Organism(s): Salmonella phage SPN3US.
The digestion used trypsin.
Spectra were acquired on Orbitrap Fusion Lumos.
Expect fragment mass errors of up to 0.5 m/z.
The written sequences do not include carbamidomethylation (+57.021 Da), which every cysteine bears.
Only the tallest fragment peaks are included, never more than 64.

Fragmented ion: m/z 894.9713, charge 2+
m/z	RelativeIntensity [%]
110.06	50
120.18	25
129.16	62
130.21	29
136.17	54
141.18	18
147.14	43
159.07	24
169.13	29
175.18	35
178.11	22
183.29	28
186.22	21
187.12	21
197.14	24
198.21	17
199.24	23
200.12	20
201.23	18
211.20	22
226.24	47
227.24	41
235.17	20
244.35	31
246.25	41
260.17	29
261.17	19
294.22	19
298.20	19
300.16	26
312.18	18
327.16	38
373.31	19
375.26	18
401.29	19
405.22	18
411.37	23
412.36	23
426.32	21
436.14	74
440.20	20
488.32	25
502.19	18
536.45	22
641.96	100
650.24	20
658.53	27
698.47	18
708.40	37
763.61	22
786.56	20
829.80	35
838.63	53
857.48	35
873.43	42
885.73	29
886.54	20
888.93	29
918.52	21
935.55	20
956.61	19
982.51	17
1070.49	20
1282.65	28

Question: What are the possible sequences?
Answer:
#1 IPQTGEEVQVGDYLLK: 99%

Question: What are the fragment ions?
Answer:
129.16  y(1)-H2O
136.17  immonium Y
147.14  y(1)
183.29  a(2)
211.20  b(2)
260.17  y(2)
373.31  y(3)
440.20  b(4)
536.45  y(4)
708.40  y(6)
838.63  y(15)^2
918.52  y(8)-NH3
935.55  y(8)
982.51  b(9)